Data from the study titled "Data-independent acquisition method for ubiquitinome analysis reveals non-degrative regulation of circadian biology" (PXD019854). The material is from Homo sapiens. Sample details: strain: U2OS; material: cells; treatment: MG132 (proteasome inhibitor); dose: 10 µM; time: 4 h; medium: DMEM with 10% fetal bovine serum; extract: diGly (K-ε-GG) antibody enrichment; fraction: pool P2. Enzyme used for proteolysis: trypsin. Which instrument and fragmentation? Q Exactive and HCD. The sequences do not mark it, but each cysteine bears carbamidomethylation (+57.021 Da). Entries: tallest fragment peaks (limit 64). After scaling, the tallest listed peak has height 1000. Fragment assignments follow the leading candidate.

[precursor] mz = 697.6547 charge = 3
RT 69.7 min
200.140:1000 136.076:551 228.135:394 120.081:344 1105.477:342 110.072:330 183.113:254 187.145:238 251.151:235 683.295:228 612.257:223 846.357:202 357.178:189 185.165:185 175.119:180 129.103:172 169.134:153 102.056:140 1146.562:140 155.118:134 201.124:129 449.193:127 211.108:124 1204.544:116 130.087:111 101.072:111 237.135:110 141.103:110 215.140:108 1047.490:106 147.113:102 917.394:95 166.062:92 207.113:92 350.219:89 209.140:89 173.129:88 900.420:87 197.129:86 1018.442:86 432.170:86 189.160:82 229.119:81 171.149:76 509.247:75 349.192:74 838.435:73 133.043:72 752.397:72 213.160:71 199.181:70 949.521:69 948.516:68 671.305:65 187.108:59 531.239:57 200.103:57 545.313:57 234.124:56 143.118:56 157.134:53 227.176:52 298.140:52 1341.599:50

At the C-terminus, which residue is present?
Arginine, written R.

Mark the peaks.
175.119 = y1 +R; 449.193 = y3 +CN; 612.257 = y4 +Y; 683.295 = y5 +A; 846.357 = y6 +Y; 917.394 = y7 +A; 1018.442 = y8 +T; 1105.477 = y9 +S; 1204.544 = y10 +V; 1341.599 = y11 +H; 671.305 = y11++; 228.135 = b2 +NL; 357.178 = b3 +E; 432.170 = y3-NH3; 211.108 = b2-NH3; 200.140 = a2; 187.108 = int VS; 201.124 = int EV-CO; 209.140 = int HV-CO; 229.119 = int EV; 237.135 = int HV; 531.239 = int VFM[+15.9949]H; 102.056 = Imm-E; 110.072 = Imm-H; 120.081 = Imm-F; 133.043 = Imm-C(cam); 136.076 = Imm-Y

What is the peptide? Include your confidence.
NLEVFM[+15.9949]HVSTAYAYCNR
Chance of being right: 0.99

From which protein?
Fatty acyl-CoA reductase 1 (FAR1, Q8WVX9), residues 144 to 160.

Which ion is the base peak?
The peak at m/z 200.140 is the ion a2, which here means the first 2 residues (NL), charge 1+, minus CO.

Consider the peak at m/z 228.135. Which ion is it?
The peak at m/z 228.135 is the ion b2, which here means the first 2 residues (NL), charge 1+.

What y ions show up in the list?
y1, y3, y4, y5, y6, y7, y8, y9, y10 and y11.